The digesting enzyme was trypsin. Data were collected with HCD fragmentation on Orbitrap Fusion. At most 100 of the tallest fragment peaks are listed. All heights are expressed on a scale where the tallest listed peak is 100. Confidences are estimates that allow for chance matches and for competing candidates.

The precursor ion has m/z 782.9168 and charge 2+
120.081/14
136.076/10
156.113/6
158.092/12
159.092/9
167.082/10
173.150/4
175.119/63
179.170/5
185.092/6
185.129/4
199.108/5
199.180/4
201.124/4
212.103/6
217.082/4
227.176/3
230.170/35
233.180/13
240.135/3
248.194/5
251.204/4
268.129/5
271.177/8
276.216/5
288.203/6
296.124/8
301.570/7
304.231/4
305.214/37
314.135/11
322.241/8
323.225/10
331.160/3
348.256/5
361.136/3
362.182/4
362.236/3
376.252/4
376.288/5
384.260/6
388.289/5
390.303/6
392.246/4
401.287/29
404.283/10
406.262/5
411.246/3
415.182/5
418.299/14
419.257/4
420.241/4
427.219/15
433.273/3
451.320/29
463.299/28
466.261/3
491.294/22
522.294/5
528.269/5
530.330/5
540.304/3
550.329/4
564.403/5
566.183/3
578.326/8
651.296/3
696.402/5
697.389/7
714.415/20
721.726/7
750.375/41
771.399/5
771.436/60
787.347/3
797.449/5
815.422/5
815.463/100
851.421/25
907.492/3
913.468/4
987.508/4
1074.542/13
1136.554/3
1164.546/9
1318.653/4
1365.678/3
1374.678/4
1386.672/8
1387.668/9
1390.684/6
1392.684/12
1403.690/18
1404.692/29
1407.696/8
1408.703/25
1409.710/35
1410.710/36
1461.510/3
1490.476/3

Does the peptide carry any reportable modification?
Yes, the following: a TMTpro tag on the N-terminus.

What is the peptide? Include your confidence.
[+304.2071]-WSGDTPSELLR
Chance of being right: 99%

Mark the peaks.
y_1 175.12 | y_2 288.20 | y_3 401.29 | y_4 530.33 | y_6 714.42 | y_7 815.46 | y_9 987.51 | y_10 1074.54 | b_1 491.29 | b_2 578.33 | b_4 750.38 | b_5 851.42 | b_8 1164.55 | y_1-17 158.09 | y_2-17 271.18 | y_3-17 384.26 | y_6-18 696.40 | y_6-17 697.39 | y_7-18 797.45 | y_8-17 913.47 | a_1 463.30 | a_2 550.33 | a_8 1136.55 | int DTP-18 296.12 | int DTP 314.14 | int SGDT 361.14 | int TPSE 415.18 | int PSEL 427.22 | int PSELL 540.30 | W immonium 159.09 | intact tag 305.21

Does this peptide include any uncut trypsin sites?
It has none.

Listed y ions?
y1, y2, y3, y4, y6, y7, y9 and y10.

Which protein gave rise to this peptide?
DnaJ homolog subfamily C member 12 (Dnajc12, Q925T0), residues 181 to 191.